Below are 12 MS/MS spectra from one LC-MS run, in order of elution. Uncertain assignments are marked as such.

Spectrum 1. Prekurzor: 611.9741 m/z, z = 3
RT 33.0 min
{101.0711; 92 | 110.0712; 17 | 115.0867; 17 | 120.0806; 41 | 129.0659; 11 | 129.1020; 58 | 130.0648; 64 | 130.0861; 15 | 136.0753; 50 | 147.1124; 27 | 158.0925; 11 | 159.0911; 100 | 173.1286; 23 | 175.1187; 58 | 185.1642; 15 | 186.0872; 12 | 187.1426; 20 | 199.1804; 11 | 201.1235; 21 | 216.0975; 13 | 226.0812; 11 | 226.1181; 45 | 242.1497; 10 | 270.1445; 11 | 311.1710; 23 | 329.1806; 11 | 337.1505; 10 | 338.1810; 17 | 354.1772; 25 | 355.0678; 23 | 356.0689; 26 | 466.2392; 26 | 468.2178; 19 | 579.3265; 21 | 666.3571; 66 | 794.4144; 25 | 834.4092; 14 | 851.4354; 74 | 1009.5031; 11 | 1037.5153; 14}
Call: ISQPQQNWGQSLQYR with an M+1 precursor
Estimated confidence: very strong
Formula: C80H121N25O25; Protein: NADP-dependent oxidoreductase domain-containing protein (PCOR1329_LOCUS39893, A0ABN9TK53); Neutral mass: 1832.900 Da (M+1 peak)
What each peak is:
{101.0711; 92 = immonium Q | 110.0712; 17 = ? | 115.0867; 17 = ? | 120.0806; 41 = ? | 129.0659; 11 = ? | 129.1020; 58 = ? | 130.0648; 64 = ? | 130.0861; 15 = ? | 136.0753; 50 = immonium Y | 147.1124; 27 = ? | 158.0925; 11 = y1-NH3 | 159.0911; 100 = immonium W | 173.1286; 23 = a2 | 175.1187; 58 = y1 | 185.1642; 15 = ? | 186.0872; 12 = int. GQ | 187.1426; 20 = ? | 199.1804; 11 = ? | 201.1235; 21 = b2 | 216.0975; 13 = int. SQ | 226.0812; 11 = ? | 226.1181; 45 = int. QP | 242.1497; 10 = int. LQ | 270.1445; 11 = ? | 311.1710; 23 = b3-H2O | 329.1806; 11 = b3 | 337.1505; 10 = ? | 338.1810; 17 = y2 | 354.1772; 25 = int. QPQ | 355.0678; 23 = ? | 356.0689; 26 = ? | 466.2392; 26 = y3 | 468.2178; 19 = int. PQQN | 579.3265; 21 = y4 | 666.3571; 66 = y5 | 794.4144; 25 = y6 | 834.4092; 14 = y7-NH3 | 851.4354; 74 = y7 | 1009.5031; 11 = ? | 1037.5153; 14 = y8}

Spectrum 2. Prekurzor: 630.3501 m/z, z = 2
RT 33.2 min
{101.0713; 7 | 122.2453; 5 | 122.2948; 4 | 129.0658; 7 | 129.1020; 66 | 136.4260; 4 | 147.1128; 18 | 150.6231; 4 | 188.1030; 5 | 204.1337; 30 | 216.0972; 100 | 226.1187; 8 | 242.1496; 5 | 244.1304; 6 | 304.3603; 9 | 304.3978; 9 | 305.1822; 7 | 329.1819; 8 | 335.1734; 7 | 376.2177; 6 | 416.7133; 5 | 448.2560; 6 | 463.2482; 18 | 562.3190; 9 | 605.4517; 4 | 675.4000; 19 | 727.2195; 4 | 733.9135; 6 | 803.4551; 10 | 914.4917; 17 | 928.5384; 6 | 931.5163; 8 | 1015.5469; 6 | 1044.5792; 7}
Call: KDSPLQAALMGK with an M+1 precursor
Estimated confidence: strong
Formula: C54H95N15O17S; Protein: Isoleucyl-tRNA synthetase (PCOR1329_LOCUS26076, A0ABN9S303); Neutral mass: 1258.686 Da (M+1 peak)
What each peak is:
{101.0713; 7 = immonium Q | 122.2453; 5 = ? | 122.2948; 4 = ? | 129.0658; 7 = ? | 129.1020; 66 = y1-H2O | 136.4260; 4 = ? | 147.1128; 18 = y1 | 150.6231; 4 = ? | 188.1030; 5 = ? | 204.1337; 30 = y2 | 216.0972; 100 = ? | 226.1187; 8 = b2-H2O | 242.1496; 5 = ? | 244.1304; 6 = b2 | 304.3603; 9 = ? | 304.3978; 9 = ? | 305.1822; 7 = ? | 329.1819; 8 = ? | 335.1734; 7 = y3 | 376.2177; 6 = ? | 416.7133; 5 = ? | 448.2560; 6 = y4 | 463.2482; 18 = ? | 562.3190; 9 = ? | 605.4517; 4 = ? | 675.4000; 19 = ? | 727.2195; 4 = ? | 733.9135; 6 = ? | 803.4551; 10 = ? | 914.4917; 17 = ? | 928.5384; 6 = y9 | 931.5163; 8 = ? | 1015.5469; 6 = y10 | 1044.5792; 7 = ?}

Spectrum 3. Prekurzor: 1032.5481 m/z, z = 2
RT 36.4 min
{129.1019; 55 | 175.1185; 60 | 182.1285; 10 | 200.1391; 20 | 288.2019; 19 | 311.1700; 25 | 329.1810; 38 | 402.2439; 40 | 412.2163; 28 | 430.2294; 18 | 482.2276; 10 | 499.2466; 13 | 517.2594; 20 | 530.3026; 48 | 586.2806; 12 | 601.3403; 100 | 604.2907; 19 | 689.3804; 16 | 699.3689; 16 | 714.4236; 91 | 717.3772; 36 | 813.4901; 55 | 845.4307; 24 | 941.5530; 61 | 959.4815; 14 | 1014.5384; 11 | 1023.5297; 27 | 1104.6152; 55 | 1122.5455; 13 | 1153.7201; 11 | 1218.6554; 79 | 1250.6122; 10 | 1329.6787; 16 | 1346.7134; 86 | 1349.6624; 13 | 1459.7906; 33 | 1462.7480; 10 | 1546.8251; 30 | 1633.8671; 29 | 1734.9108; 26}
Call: KAETSSLQNFQVLSQNLR with an M+1 precursor
Estimated confidence: very strong
Formula: C88H147N27O30; Neutral mass: 2063.082 Da (M+1 peak)
What each peak is:
{129.1019; 55 = ? | 175.1185; 60 = y1 | 182.1285; 10 = b2-H2O | 200.1391; 20 = b2 | 288.2019; 19 = y2 | 311.1700; 25 = b3-H2O | 329.1810; 38 = b3 | 402.2439; 40 = y3 | 412.2163; 28 = b4-H2O | 430.2294; 18 = b4 | 482.2276; 10 = ? | 499.2466; 13 = b5-H2O | 517.2594; 20 = b5 | 530.3026; 48 = y4 | 586.2806; 12 = b6-H2O | 601.3403; 100 = ? | 604.2907; 19 = b6 | 689.3804; 16 = a7 | 699.3689; 16 = b7-H2O | 714.4236; 91 = ? | 717.3772; 36 = b7 | 813.4901; 55 = ? | 845.4307; 24 = b8 | 941.5530; 61 = ? | 959.4815; 14 = b9 | 1014.5384; 11 = ? | 1023.5297; 27 = prec-NH3++ | 1104.6152; 55 = y9 | 1122.5455; 13 = ? | 1153.7201; 11 = ? | 1218.6554; 79 = y10 | 1250.6122; 10 = ? | 1329.6787; 16 = y11-NH3 | 1346.7134; 86 = y11 | 1349.6624; 13 = ? | 1459.7906; 33 = y12 | 1462.7480; 10 = ? | 1546.8251; 30 = y13 | 1633.8671; 29 = y14 | 1734.9108; 26 = y15}

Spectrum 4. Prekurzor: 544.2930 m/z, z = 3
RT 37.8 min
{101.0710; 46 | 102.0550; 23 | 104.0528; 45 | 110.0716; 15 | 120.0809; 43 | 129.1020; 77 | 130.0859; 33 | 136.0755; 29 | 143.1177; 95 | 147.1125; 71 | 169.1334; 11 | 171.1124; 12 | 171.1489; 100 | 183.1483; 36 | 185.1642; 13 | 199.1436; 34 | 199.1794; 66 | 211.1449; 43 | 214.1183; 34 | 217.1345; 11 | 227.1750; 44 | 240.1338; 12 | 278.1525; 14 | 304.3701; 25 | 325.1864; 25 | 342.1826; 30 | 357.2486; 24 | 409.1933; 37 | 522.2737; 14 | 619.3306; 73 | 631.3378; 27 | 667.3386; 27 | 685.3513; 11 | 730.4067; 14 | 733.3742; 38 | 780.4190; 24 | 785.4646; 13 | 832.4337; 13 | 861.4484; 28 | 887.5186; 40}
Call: QKELEGIVNPIMMK with an M+1 precursor
Estimated confidence: very strong
Formula: C71H124N18O21S2; Neutral mass: 1629.857 Da (M+1 peak)
What each peak is:
{101.0710; 46 = a1 | 102.0550; 23 = immonium E | 104.0528; 45 = immonium M | 110.0716; 15 = ? | 120.0809; 43 = b2-H2O++ | 129.1020; 77 = y1-H2O | 130.0859; 33 = y1-NH3 | 136.0755; 29 = ? | 143.1177; 95 = ? | 147.1125; 71 = y1 | 169.1334; 11 = ? | 171.1124; 12 = ? | 171.1489; 100 = ? | 183.1483; 36 = ? | 185.1642; 13 = ? | 199.1436; 34 = ? | 199.1794; 66 = ? | 211.1449; 43 = ? | 214.1183; 34 = ? | 217.1345; 11 = ? | 227.1750; 44 = ? | 240.1338; 12 = b2-NH3 | 278.1525; 14 = y2 | 304.3701; 25 = ? | 325.1864; 25 = int. NPI | 342.1826; 30 = int. PIM | 357.2486; 24 = ? | 409.1933; 37 = y3 | 522.2737; 14 = y4 | 619.3306; 73 = y5 | 631.3378; 27 = ? | 667.3386; 27 = b6-H2O | 685.3513; 11 = b6 | 730.4067; 14 = ? | 733.3742; 38 = y6 | 780.4190; 24 = b7-H2O | 785.4646; 13 = ? | 832.4337; 13 = y7 | 861.4484; 28 = ? | 887.5186; 40 = ?}

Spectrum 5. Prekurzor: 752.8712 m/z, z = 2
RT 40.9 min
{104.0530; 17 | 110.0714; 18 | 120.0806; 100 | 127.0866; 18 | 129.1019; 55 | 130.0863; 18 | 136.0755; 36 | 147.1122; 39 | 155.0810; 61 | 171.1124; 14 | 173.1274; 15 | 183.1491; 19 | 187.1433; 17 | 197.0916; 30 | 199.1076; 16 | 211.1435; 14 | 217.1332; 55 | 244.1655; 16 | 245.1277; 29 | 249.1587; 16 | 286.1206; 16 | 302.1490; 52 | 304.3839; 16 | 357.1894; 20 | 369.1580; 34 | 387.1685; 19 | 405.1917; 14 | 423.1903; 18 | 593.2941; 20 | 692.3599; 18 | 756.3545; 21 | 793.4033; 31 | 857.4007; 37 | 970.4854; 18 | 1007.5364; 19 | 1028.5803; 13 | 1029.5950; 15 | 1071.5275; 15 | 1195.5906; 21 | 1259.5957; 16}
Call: FPGMTITYGLM[Oxidation]EK with an M+1 precursor
Estimated confidence: strong
Formula: C68H106N14O20S2; Neutral mass: 1503.728 Da (M+1 peak)
What each peak is:
{104.0530; 17 = immonium M | 110.0714; 18 = ? | 120.0806; 100 = immonium F | 127.0866; 18 = int. PG-CO | 129.1019; 55 = y1-H2O | 130.0863; 18 = y1-NH3 | 136.0755; 36 = immonium Y | 147.1122; 39 = y1 | 155.0810; 61 = int. PG | 171.1124; 14 = int. GL | 173.1274; 15 = ? | 183.1491; 19 = ? | 187.1433; 17 = ? | 197.0916; 30 = ? | 199.1076; 16 = ? | 211.1435; 14 = ? | 217.1332; 55 = a2 | 244.1655; 16 = ? | 245.1277; 29 = b2 | 249.1587; 16 = ? | 286.1206; 16 = int. PGM | 302.1490; 52 = b3 | 304.3839; 16 = ? | 357.1894; 20 = ? | 369.1580; 34 = ? | 387.1685; 19 = int. PGMT | 405.1917; 14 = ? | 423.1903; 18 = y3 | 593.2941; 20 = y5 | 692.3599; 18 = y6-CH4SO | 756.3545; 21 = y6 | 793.4033; 31 = y7-CH4SO | 857.4007; 37 = y7 | 970.4854; 18 = y8 | 1007.5364; 19 = y9-CH4SO | 1028.5803; 13 = ? | 1029.5950; 15 = ? | 1071.5275; 15 = y9 | 1195.5906; 21 = y11-CH4SO | 1259.5957; 16 = y11}

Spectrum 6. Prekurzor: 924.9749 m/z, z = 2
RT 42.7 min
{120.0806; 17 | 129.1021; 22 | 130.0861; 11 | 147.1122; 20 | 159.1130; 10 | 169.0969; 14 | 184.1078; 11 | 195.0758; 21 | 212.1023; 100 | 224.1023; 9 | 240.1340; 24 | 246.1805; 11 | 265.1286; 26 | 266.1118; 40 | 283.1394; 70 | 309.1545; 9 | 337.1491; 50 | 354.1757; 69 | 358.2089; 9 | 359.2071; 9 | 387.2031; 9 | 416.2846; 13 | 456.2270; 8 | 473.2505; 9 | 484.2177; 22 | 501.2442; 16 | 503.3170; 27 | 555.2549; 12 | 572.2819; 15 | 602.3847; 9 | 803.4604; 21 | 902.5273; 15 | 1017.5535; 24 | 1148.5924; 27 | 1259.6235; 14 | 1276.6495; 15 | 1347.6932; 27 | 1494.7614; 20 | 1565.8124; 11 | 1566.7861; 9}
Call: NPAAFAQMDVSNVSGLVK with an M+1 precursor
Estimated confidence: very strong
Formula: C80H130N22O26S; Protein: Uncharacterized protein (PCOR1329_LOCUS59304, A0ABN9VN08); Neutral mass: 1847.935 Da (M+1 peak)
What each peak is:
{120.0806; 17 = immonium F | 129.1021; 22 = y1-H2O | 130.0861; 11 = y1-NH3 | 147.1122; 20 = y1 | 159.1130; 10 = ? | 169.0969; 14 = int. PA | 184.1078; 11 = a2 | 195.0758; 21 = b2-NH3 | 212.1023; 100 = b2 | 224.1023; 9 = ? | 240.1340; 24 = int. PAA | 246.1805; 11 = y2 | 265.1286; 26 = b3-H2O | 266.1118; 40 = b3-NH3 | 283.1394; 70 = b3 | 309.1545; 9 = ? | 337.1491; 50 = b4-NH3 | 354.1757; 69 = b4 | 358.2089; 9 = ? | 359.2071; 9 = ? | 387.2031; 9 = int. PAAF | 416.2846; 13 = y4 | 456.2270; 8 = ? | 473.2505; 9 = a5 | 484.2177; 22 = b5-NH3 | 501.2442; 16 = b5 | 503.3170; 27 = y5 | 555.2549; 12 = b6-NH3 | 572.2819; 15 = b6 | 602.3847; 9 = y6 | 803.4604; 21 = y8 | 902.5273; 15 = y9 | 1017.5535; 24 = y10 | 1148.5924; 27 = y11 | 1259.6235; 14 = y12-NH3 | 1276.6495; 15 = y12 | 1347.6932; 27 = y13 | 1494.7614; 20 = y14 | 1565.8124; 11 = ? | 1566.7861; 9 = ?}

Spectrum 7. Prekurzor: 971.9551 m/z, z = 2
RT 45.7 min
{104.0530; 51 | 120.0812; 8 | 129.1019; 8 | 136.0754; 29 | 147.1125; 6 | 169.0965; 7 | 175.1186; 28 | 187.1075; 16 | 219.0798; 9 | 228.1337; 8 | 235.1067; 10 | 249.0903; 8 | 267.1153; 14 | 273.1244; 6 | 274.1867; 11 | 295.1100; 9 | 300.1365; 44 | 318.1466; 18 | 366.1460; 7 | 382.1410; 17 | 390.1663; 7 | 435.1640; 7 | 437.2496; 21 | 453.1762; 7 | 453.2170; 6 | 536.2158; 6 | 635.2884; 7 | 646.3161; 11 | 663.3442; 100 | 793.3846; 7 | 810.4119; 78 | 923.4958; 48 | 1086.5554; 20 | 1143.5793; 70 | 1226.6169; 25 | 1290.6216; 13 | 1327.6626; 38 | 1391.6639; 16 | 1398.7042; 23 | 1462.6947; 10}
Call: VSMYATM[Oxidation]GYIFPEYVR
Estimated confidence: very strong
Formula: C90H131N19O25S2; Protein: Uncharacterized protein (PCOR1329_LOCUS16203, A0ABN9R5W7); Neutral mass: 1941.896 Da
What each peak is:
{104.0530; 51 = immonium M | 120.0812; 8 = immonium F | 129.1019; 8 = ? | 136.0754; 29 = immonium Y | 147.1125; 6 = ? | 169.0965; 7 = b2-H2O | 175.1186; 28 = y1 | 187.1075; 16 = b2 | 219.0798; 9 = int. SM | 228.1337; 8 = ? | 235.1067; 10 = int. YA | 249.0903; 8 = int. TM[Oxidation] | 267.1153; 14 = int. MY-CO | 273.1244; 6 = ? | 274.1867; 11 = y2 | 295.1100; 9 = int. MY | 300.1365; 44 = b3-H2O | 318.1466; 18 = b3 | 366.1460; 7 = int. MYA | 382.1410; 17 = int. SMY | 390.1663; 7 = int. PEY | 435.1640; 7 = ? | 437.2496; 21 = y3 | 453.1762; 7 = int. SMYA | 453.2170; 6 = ? | 536.2158; 6 = ? | 635.2884; 7 = b6-H2O | 646.3161; 11 = y5-NH3 | 663.3442; 100 = y5 | 793.3846; 7 = y6-NH3 | 810.4119; 78 = y6 | 923.4958; 48 = y7 | 1086.5554; 20 = y8 | 1143.5793; 70 = y9 | 1226.6169; 25 = y10-CH4SO | 1290.6216; 13 = y10 | 1327.6626; 38 = y11-CH4SO | 1391.6639; 16 = y11 | 1398.7042; 23 = y12-CH4SO | 1462.6947; 10 = y12}

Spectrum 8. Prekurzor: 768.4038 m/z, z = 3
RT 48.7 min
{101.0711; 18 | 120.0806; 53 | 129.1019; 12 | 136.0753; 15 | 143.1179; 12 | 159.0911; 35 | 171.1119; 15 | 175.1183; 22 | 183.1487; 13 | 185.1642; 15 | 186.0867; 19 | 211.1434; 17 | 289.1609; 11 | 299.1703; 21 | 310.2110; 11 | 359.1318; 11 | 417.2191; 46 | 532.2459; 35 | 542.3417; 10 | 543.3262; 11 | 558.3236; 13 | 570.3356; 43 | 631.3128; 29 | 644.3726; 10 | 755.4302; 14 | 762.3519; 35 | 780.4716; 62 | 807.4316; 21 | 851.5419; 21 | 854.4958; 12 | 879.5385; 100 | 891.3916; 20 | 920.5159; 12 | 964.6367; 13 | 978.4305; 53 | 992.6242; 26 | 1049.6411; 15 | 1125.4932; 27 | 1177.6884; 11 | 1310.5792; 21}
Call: RVQSVPLVIGQFSEMVDQNR with an M+1 precursor
Estimated confidence: very strong
Formula: C99H164N30O31S; Protein: AAA+ ATPase domain-containing protein (PCOR1329_LOCUS32824, A0ABN9SV23); Neutral mass: 2302.190 Da (M+1 peak)
What each peak is:
{101.0711; 18 = immonium Q | 120.0806; 53 = b2-NH3++ | 129.1019; 12 = ? | 136.0753; 15 = ? | 143.1179; 12 = int. IG-CO | 159.0911; 35 = ? | 171.1119; 15 = int. IG | 175.1183; 22 = y1 | 183.1487; 13 = int. PL-CO | 185.1642; 15 = ? | 186.0867; 19 = int. GQ | 211.1434; 17 = int. PL | 289.1609; 11 = y2 | 299.1703; 21 = int. IGQ | 310.2110; 11 = int. VPL | 359.1318; 11 = ? | 417.2191; 46 = y3 | 532.2459; 35 = y4 | 542.3417; 10 = a5 | 543.3262; 11 = ? | 558.3236; 13 = ? | 570.3356; 43 = b5 | 631.3128; 29 = y5 | 644.3726; 10 = ? | 755.4302; 14 = ? | 762.3519; 35 = y6 | 780.4716; 62 = b7 | 807.4316; 21 = ? | 851.5419; 21 = a8 | 854.4958; 12 = ? | 879.5385; 100 = b8 | 891.3916; 20 = y7 | 920.5159; 12 = ? | 964.6367; 13 = ? | 978.4305; 53 = y8 | 992.6242; 26 = b9 | 1049.6411; 15 = b10 | 1125.4932; 27 = y9 | 1177.6884; 11 = b11 | 1310.5792; 21 = y11}

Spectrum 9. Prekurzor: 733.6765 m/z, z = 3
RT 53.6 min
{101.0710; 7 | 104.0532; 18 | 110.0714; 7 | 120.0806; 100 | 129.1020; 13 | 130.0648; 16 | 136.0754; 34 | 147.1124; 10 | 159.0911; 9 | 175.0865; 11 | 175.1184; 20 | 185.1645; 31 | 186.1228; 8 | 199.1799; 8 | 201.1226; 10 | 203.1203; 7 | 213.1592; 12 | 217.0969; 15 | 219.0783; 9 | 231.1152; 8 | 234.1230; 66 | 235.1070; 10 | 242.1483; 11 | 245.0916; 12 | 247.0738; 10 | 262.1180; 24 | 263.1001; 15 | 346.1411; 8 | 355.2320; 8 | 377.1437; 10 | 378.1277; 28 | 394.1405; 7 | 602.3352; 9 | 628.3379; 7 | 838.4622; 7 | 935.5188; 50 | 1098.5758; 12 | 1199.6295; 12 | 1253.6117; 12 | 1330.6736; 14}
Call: NFDFN[Deamidated]MVMTYPHVQWLR
Estimated confidence: moderate
Alternatives: N[Deamidated]FDFNMVMTYPHVQWLR, very weak; NFDFNMVMTYPHVQWLR with an M+1 precursor, very weak
Protein: Rieske domain-containing protein (PCOR1329_LOCUS5111, A0ABN9PUA5); Neutral mass: 2198.008 Da
What each peak is, taking the likeliest candidate:
{101.0710; 7 = immonium Q | 104.0532; 18 = immonium M | 110.0714; 7 = immonium H | 120.0806; 100 = immonium F | 129.1020; 13 = ? | 130.0648; 16 = ? | 136.0754; 34 = immonium Y | 147.1124; 10 = ? | 159.0911; 9 = immonium W | 175.0865; 11 = ? | 175.1184; 20 = y1 | 185.1645; 31 = ? | 186.1228; 8 = ? | 199.1799; 8 = ? | 201.1226; 10 = ? | 203.1203; 7 = int. MV-CO | 213.1592; 12 = ? | 217.0969; 15 = ? | 219.0783; 9 = int. N[Deamidated]M-CO | 231.1152; 8 = int. MV | 234.1230; 66 = a2 | 235.1070; 10 = int. FD-CO | 242.1483; 11 = ? | 245.0916; 12 = b2-NH3 | 247.0738; 10 = int. N[Deamidated]M | 262.1180; 24 = b2 | 263.1001; 15 = int. FD | 346.1411; 8 = int. N[Deamidated]MV | 355.2320; 8 = ? | 377.1437; 10 = b3 | 378.1277; 28 = int. DFN[Deamidated] | 394.1405; 7 = int. FN[Deamidated]M | 602.3352; 9 = y4 | 628.3379; 7 = ? | 838.4622; 7 = y6 | 935.5188; 50 = y7 | 1098.5758; 12 = y8 | 1199.6295; 12 = y9 | 1253.6117; 12 = ? | 1330.6736; 14 = y10}

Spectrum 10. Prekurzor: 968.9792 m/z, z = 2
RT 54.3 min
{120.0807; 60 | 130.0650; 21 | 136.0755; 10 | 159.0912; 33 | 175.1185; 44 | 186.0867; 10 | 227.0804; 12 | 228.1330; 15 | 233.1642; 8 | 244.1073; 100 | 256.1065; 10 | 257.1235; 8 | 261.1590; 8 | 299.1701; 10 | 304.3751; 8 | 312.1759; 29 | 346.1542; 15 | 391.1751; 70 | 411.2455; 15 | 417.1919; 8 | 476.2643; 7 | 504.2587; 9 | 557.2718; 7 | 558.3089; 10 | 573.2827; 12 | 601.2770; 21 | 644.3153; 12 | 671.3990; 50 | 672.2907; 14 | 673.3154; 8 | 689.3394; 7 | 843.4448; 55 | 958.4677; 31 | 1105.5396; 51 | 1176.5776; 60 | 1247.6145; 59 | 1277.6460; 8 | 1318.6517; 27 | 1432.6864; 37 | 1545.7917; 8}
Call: WGFLNAAAFDGDLFVHR with an M+1 precursor
Estimated confidence: very strong
Formula: C92H126N24O23; Neutral mass: 1935.944 Da (M+1 peak)
What each peak is:
{120.0807; 60 = immonium F | 130.0650; 21 = ? | 136.0755; 10 = ? | 159.0912; 33 = immonium W | 175.1185; 44 = y1 | 186.0867; 10 = int. NA | 227.0804; 12 = ? | 228.1330; 15 = int. LN | 233.1642; 8 = int. FL-CO | 244.1073; 100 = b2 | 256.1065; 10 = ? | 257.1235; 8 = int. NAA | 261.1590; 8 = int. FL | 299.1701; 10 = int. LNA | 304.3751; 8 = ? | 312.1759; 29 = y2 | 346.1542; 15 = ? | 391.1751; 70 = b3 | 411.2455; 15 = y3 | 417.1919; 8 = ? | 476.2643; 7 = a4 | 504.2587; 9 = b4 | 557.2718; 7 = ? | 558.3089; 10 = y4 | 573.2827; 12 = ? | 601.2770; 21 = b5-NH3 | 644.3153; 12 = ? | 671.3990; 50 = y5 | 672.2907; 14 = ? | 673.3154; 8 = ? | 689.3394; 7 = b6 | 843.4448; 55 = y7 | 958.4677; 31 = y8 | 1105.5396; 51 = y9 | 1176.5776; 60 = y10 | 1247.6145; 59 = y11 | 1277.6460; 8 = ? | 1318.6517; 27 = y12 | 1432.6864; 37 = y13 | 1545.7917; 8 = ?}

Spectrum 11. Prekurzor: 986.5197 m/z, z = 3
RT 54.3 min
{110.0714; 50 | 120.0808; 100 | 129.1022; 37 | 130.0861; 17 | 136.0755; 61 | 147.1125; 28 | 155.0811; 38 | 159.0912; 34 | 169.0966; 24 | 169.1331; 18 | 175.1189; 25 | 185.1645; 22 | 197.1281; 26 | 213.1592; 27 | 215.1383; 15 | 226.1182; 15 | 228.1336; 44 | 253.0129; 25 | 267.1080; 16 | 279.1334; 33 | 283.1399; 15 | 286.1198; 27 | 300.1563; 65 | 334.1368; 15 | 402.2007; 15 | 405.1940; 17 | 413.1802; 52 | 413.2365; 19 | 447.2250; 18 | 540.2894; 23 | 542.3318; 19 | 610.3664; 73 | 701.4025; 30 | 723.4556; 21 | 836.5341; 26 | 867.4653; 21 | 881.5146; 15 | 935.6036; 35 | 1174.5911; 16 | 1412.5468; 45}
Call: LNEPPMNFMEEPLTGAHLVLIPAGLPR with an M+1 precursor
Estimated confidence: weak
Neutral mass: 2956.537 Da (M+1 peak)
What each peak is:
{110.0714; 50 = immonium H | 120.0808; 100 = immonium F | 129.1022; 37 = ? | 130.0861; 17 = ? | 136.0755; 61 = ? | 147.1125; 28 = ? | 155.0811; 38 = ? | 159.0912; 34 = ? | 169.0966; 24 = ? | 169.1331; 18 = ? | 175.1189; 25 = y1 | 185.1645; 22 = ? | 197.1281; 26 = ? | 213.1592; 27 = ? | 215.1383; 15 = ? | 226.1182; 15 = int. PAG | 228.1336; 44 = b2 | 253.0129; 25 = ? | 267.1080; 16 = ? | 279.1334; 33 = ? | 283.1399; 15 = ? | 286.1198; 27 = ? | 300.1563; 65 = ? | 334.1368; 15 = ? | 402.2007; 15 = ? | 405.1940; 17 = ? | 413.1802; 52 = ? | 413.2365; 19 = ? | 447.2250; 18 = ? | 540.2894; 23 = ? | 542.3318; 19 = ? | 610.3664; 73 = y6 | 701.4025; 30 = ? | 723.4556; 21 = y7 | 836.5341; 26 = y8 | 867.4653; 21 = y24+++ | 881.5146; 15 = ? | 935.6036; 35 = y9 | 1174.5911; 16 = ? | 1412.5468; 45 = ?}

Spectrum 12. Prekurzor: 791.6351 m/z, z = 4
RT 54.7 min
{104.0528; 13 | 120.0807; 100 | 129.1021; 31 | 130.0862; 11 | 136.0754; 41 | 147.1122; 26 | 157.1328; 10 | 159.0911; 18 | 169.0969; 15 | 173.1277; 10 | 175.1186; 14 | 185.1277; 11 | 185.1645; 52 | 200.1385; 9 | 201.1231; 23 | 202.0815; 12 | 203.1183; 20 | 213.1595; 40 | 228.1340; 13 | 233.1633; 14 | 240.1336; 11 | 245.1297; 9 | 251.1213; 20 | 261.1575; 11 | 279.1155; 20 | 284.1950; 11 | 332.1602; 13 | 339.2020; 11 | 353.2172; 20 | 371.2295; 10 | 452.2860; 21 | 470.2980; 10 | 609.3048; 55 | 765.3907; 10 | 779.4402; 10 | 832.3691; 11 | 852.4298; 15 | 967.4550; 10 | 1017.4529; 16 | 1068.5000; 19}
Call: VIASVPESTVM[Oxidation]DVYNSVSSITDSGVPAYMK with an M+1 precursor
Estimated confidence: moderate
Alternatives: VIASVP[Oxidation]ESTVMDVYNSVSSITDSGVPAYMK with an M+1 precursor, very weak; VIASVPESTVM[Oxidation]DVYN[Deamidated]SVSSITDSGVPAYMK, very weak
Protein: Peridinin-chlorophyll a-binding protein (PCP, A0A2U8YM09); Neutral mass: 3162.511 Da (M+1 peak)
What each peak is, taking the likeliest candidate:
{104.0528; 13 = immonium M | 120.0807; 100 = ? | 129.1021; 31 = y1-H2O | 130.0862; 11 = y1-NH3 | 136.0754; 41 = immonium Y | 147.1122; 26 = y1 | 157.1328; 10 = int. IA-CO | 159.0911; 18 = ? | 169.0969; 15 = int. PA | 173.1277; 10 = int. TV-CO | 175.1186; 14 = ? | 185.1277; 11 = int. IA | 185.1645; 52 = a2 | 200.1385; 9 = ? | 201.1231; 23 = int. TV | 202.0815; 12 = int. NS | 203.1183; 20 = ? | 213.1595; 40 = b2 | 228.1340; 13 = ? | 233.1633; 14 = ? | 240.1336; 11 = ? | 245.1297; 9 = ? | 251.1213; 20 = ? | 261.1575; 11 = ? | 279.1155; 20 = ? | 284.1950; 11 = b3 | 332.1602; 13 = int. PAY | 339.2020; 11 = ? | 353.2172; 20 = b4-H2O | 371.2295; 10 = b4 | 452.2860; 21 = b5-H2O | 470.2980; 10 = b5 | 609.3048; 55 = y5 | 765.3907; 10 = y7 | 779.4402; 10 = ? | 832.3691; 11 = ? | 852.4298; 15 = y8 | 967.4550; 10 = y9 | 1017.4529; 16 = ? | 1068.5000; 19 = y10}

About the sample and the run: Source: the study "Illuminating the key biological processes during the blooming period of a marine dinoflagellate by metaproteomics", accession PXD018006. The specimen is from Prorocentrum donghaiense. Trypsin digestion, Strata-X C18 desalting, high-pH reversed-phase fractionation into 10 fractions, each analysed twice by nano-LC-MS/MS on a Q Exactive HF, data-dependent top-30 acquisition, label-free. Recorded for this sample: material: cells (field phytoplankton); setting: coastal sea, dinoflagellate bloom area; extract: tryptic peptides, high-pH reversed-phase fraction. Proteolysis was carried out with trypsin. Which instrument and fragmentation? Q Exactive HF and HCD.